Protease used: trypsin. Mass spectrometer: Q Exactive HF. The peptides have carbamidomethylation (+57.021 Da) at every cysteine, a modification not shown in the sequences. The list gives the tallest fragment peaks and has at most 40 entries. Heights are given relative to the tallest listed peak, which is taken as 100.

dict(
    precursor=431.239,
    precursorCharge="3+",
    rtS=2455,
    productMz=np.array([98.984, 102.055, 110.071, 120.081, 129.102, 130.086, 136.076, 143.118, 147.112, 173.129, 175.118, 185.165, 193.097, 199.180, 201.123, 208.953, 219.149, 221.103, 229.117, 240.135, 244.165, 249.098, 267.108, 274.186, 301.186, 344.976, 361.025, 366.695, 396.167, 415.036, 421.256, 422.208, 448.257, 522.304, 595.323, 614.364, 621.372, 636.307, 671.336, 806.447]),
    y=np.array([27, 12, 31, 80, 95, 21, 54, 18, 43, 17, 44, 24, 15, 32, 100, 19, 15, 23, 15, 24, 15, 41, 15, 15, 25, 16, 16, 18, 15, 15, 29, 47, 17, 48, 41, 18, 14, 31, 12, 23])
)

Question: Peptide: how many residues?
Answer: 11 residues.

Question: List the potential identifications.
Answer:
1) DLEKGQVTFVR: firm

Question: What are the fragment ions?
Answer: 201.123 [a2] | 120.081 [imm(F)] | 522.304 [y4] | 175.118 [y1] | 421.256 [y3] | 806.447 [y7] | 274.186 [y2] | 229.117 [b2] | 621.372 [y5] | 671.336 [b6] | 102.055 [imm(E)]

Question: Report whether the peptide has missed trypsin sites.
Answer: The count is 1, after K4.

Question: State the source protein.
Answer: Bifunctional glutamate/proline--tRNA ligase (A0A7M7QFY7), residues 1561 to 1571.

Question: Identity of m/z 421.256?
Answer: The peak at m/z 421.256 comes from y3, that is, the last 3 residues (FVR), charge 1+.